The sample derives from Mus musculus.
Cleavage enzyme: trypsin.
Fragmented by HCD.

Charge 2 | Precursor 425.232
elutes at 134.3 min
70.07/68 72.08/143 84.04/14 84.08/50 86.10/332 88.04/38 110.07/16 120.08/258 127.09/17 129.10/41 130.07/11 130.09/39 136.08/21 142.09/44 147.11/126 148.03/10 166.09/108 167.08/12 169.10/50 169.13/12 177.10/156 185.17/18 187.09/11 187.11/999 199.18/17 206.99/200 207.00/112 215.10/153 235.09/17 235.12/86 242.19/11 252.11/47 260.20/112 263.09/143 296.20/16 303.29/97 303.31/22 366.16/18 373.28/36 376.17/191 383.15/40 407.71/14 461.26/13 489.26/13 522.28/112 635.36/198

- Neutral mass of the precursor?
  It is 848.449 Da, since (m/z − 1.00728) × 2 gives that value.

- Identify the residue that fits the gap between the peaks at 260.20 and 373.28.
  That is a gap of 113.08, so it matches leucine or isoleucine (L/I) (residue mass 113.08).

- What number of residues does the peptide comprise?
  Residue count: 7.

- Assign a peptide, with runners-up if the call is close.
  DVLC[+45.9877]LIK
ID confidence: secure, 98%

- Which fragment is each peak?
  147.11 → y1
260.20 → y2
373.28 → y3
522.28 → y4
635.36 → y5
215.10 → b2
129.10 → y1-H2O
130.09 → y1-NH3
242.19 → y2-H2O
88.04 → a1
187.11 → a2
235.09 → LC[+45.9877]-CO internal
263.09 → LC[+45.9877] internal
376.17 → LC[+45.9877]L internal
489.26 → LC[+45.9877]LI internal
72.08 → immonium V
84.08 → immonium K-NH3
86.10 → immonium L/I

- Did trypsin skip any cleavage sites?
  None.

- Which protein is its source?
  Nuclear pore complex protein Nup160 (Nup160, Q9Z0W3), residues 568 to 574.